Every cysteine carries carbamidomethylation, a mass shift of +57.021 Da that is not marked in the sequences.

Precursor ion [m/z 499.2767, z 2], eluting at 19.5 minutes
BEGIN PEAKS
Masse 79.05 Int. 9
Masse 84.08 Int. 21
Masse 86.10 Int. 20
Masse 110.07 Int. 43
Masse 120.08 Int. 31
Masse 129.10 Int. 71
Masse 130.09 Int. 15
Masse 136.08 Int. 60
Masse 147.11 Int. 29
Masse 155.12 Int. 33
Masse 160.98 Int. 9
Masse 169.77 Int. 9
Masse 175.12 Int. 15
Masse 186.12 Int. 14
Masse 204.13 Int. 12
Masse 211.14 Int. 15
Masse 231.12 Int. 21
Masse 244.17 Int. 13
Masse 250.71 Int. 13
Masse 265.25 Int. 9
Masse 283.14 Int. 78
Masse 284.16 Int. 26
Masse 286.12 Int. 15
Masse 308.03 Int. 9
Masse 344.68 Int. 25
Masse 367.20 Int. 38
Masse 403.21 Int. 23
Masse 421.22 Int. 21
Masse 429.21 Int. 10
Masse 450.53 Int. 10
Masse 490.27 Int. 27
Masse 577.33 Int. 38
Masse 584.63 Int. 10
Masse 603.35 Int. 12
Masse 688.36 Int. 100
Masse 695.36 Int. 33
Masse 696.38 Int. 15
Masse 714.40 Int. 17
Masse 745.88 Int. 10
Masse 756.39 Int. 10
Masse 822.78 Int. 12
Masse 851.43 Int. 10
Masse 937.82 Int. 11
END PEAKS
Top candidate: [+26.0157]-EKHPIYGK
Posterior probability: 0.75
Close rivals: anything else (0.25)
Measured neutral mass: 996.539 Da
Ions assigned:
- 147.11: y1
- 204.13: y2
- 367.20: y3
- 577.33: y5
- 714.40: y6
- 284.16: b2
- 421.22: b3
- 851.43: b7
- 129.10: y1-H2O
- 130.09: y1-NH3
- 186.12: y2-H2O
- 403.21: b3-H2O
- 490.27: parent-H2O²⁺
- 84.08: imm(K-NH3)
- 86.10: imm(L/I)
- 110.07: imm(H)
- 136.08: imm(Y)

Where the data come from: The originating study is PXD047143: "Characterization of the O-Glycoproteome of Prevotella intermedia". Sample organism: Prevotella intermedia ATCC 25611 = DSM 20706. The sample: strain: ATCC 25611. Protease used: trypsin. Instrument = Orbitrap Fusion Lumos.